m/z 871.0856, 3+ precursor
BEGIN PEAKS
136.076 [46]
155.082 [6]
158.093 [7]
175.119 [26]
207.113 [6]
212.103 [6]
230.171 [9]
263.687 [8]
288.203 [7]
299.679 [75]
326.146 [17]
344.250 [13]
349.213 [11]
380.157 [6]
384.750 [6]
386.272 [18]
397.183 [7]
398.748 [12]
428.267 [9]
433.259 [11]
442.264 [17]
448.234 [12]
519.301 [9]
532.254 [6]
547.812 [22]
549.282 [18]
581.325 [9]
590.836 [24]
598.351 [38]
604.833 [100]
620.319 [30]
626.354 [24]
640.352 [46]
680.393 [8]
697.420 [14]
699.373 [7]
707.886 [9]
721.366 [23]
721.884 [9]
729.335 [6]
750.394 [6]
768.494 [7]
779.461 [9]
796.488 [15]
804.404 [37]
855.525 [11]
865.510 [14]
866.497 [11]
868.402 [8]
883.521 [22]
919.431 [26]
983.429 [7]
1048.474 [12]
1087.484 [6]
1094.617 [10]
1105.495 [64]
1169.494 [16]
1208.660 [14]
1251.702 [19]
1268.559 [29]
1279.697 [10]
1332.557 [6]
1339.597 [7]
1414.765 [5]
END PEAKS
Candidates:
- (tmt)-RPDVVSPGGNAYGEDM(ox)TATC(cam)LR: 0.99
Mods: a TMT 6/10/11-plex tag on the N-terminus, oxidation on M16 and carbamidomethylation on C20
Chemical formula: C105[13C]4H176N31[15N]O38S2
Calculated mass: 2610.2369 Da
Precursor mass error: -0.7 ppm
Matched intensity: 88%
Bonds covered: 19 of 21
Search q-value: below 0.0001
Order taken from the database: P2-D3, P7-G8
Assignments: immonium Y 136.08, internal PG 155.08, y1-NH3 158.09, y1 175.12, internal PGG 212.10, cleaved tag 230.17, y2 288.20, b3²⁺ 299.68, internal PGGN 326.15, b4²⁺ 349.21, b1 386.27, internal PGGNA 397.18, b5²⁺ 398.75, b6-H2O²⁺ 433.26, b6²⁺ 442.26, y3 448.23, b8²⁺ 519.30, y4-NH3 532.25, b9²⁺ 547.81, y4 549.28, b3-NH3 581.33, b3 598.35, b10²⁺ 604.83, y5 620.32, b11²⁺ 640.35, b4-NH3 680.39, b4 697.42, y6 721.37, b12²⁺ 721.88, b13²⁺ 750.39, a5 768.49, b5-NH3 779.46, b5 796.49, y7-CH4SO 804.40, a6 855.53, b6-H2O 865.51, b6-NH3 866.50, y7 868.40, b6 883.52, y8-CH4SO 919.43, y8 983.43, y9-CH4SO 1048.47, b9 1094.62, y10-CH4SO 1105.50, y10 1169.49, b10 1208.66, a11 1251.70, y11-CH4SO 1268.56, b11 1279.70, y11 1332.56, y12-CH4SO 1339.60

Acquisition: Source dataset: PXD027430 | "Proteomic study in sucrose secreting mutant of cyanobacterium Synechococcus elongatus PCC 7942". The sample comes from Synechococcus elongatus PCC 7942 = FACHB-805. Recorded for this sample: strain: PCC 7942. Digestion enzyme: trypsin. For these measurements the instrument was Q Exactive HF.